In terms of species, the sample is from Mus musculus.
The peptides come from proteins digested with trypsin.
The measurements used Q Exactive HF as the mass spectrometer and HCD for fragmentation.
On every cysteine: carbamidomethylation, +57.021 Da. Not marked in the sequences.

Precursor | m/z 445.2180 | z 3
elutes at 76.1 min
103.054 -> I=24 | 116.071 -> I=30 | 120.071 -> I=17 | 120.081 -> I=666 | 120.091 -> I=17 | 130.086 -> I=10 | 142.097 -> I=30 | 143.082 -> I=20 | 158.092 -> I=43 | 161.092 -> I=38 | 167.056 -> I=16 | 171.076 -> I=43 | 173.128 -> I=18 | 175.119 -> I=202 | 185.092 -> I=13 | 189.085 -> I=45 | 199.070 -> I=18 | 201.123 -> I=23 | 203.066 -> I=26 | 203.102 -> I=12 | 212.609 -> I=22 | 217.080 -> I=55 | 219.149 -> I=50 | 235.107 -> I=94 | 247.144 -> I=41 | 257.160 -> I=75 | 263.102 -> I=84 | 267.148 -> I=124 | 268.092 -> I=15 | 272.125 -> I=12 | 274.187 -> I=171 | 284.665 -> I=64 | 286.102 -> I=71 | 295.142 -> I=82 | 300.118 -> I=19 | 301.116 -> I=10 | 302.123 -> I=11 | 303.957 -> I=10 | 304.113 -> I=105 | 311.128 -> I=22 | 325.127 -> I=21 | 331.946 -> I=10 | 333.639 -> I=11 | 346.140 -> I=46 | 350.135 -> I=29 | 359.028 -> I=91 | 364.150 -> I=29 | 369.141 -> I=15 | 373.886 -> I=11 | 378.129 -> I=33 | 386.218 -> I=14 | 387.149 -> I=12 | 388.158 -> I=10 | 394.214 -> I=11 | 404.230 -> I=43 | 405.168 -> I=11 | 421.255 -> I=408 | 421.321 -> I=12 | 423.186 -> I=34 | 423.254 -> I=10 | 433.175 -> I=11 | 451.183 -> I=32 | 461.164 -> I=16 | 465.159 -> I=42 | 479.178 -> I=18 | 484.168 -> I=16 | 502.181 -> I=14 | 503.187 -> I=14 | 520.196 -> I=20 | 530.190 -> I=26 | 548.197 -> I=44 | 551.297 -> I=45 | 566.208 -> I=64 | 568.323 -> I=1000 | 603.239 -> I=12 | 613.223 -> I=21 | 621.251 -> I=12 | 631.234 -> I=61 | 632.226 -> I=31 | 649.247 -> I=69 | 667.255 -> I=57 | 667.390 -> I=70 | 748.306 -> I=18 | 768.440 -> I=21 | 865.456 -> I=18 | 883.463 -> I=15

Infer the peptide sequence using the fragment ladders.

The uncharged mass of the precursor at m/z 445.2180 (3+) is 1332.632 Da.

Series: y; read from: C-terminus; start: water plus a proton (19.018):
y1 175.119: +156.101 = R
y2 274.187: +99.068 = V
y3 421.255: +147.068 = F
y4 568.323: +147.068 = F
y5 667.390: +99.067 = V
y6 768.440: +101.050 = T
y7 883.463: +115.023 = D
End of the y ladder to MH+: 450.18 = unidentified residues

The b series is read from the N-terminus and starts from a proton (1.007):
b2 189.085: +188.078 = a gap consistent with G + M, or S + T
b3 304.113: +115.028 = D
b4 451.183: +147.070 = F
b5 566.208: +115.025 = D
b6 667.255: +101.047 = T

Combined: <gap 188.078>DFDTVFFVR. These steps give only the mass of each gap.

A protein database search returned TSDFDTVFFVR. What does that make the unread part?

Gap 188.078 -> TS (188.080)
Peptide mass: 1332.635 Da (calculated).

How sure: secure
Ion assignments: 120.081 (immonium F), 158.092 (y1-NH3), 161.092 (a2), 171.076 (b2-H2O), 173.128 (internal-TV-CO), 175.119 (y1), 189.085 (b2), 199.070 (internal-DT-H2O), 201.123 (internal-TV), 203.066 (internal-SD), 217.080 (internal-DT), 219.149 (internal-VF-CO), 235.107 (internal-DF-CO), 247.144 (internal-VF), 257.160 (y2-NH3), 263.102 (internal-DF), 267.148 (internal-FF-CO), 274.187 (y2), 284.665 (y4++), 286.102 (b3-H2O), 295.142 (internal-FF), 304.113 (b3), 346.140 (internal-FDT-H2O), 350.135 (internal-SDF), 364.150 (internal-FDT), 378.129 (internal-DFD), 394.214 (internal-VFF), 404.230 (y3-NH3), 421.255 (y3), 423.186 (a4), 433.175 (b4-H2O), 451.183 (b4), 465.159 (internal-SDFD), 479.178 (internal-DFDT), 548.197 (b5-H2O), 551.297 (y4-NH3), 566.208 (b5), 568.323 (y4), 649.247 (b6-H2O), 667.255 (b6), 667.390 (y5), 748.306 (b7-H2O), 768.440 (y6), 865.456 (y7-H2O), 883.463 (y7)